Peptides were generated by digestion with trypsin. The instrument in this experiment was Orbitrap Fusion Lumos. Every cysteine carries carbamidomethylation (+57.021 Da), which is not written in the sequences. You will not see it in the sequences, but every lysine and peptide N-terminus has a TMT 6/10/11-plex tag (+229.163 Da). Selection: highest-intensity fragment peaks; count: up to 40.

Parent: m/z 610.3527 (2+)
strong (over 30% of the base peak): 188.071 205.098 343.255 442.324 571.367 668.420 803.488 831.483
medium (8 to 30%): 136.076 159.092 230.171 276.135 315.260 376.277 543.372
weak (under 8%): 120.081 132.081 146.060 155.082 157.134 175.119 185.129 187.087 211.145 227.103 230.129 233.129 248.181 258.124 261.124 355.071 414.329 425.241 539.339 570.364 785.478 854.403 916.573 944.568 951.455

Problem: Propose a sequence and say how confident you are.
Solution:
1) IVEPYIAW: firm, 99%

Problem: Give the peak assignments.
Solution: imm(Y) 136.076, internal IA-CO 157.134, imm(W) 159.092, internal IA 185.129, y1-H2O 187.087, y1 205.098, internal EP 227.103, cleaved tag 230.171, internal PY-CO 233.129, y2-H2O 258.124, internal PY 261.124, y2 276.135, a1 315.260, b1 343.255, a2 414.329, b2 442.324, a3 543.372, b3 571.367, b4 668.420, a5 803.488, b5 831.483, a6 916.573, b6 944.568

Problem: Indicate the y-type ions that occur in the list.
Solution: y1 and y2.

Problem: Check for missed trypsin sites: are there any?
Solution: None present.

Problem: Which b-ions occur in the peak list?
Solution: b1, b2, b3, b4, b5 and b6.

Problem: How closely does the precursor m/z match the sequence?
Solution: Theoretical m/z = 610.3499, thus error = +4.7 ppm.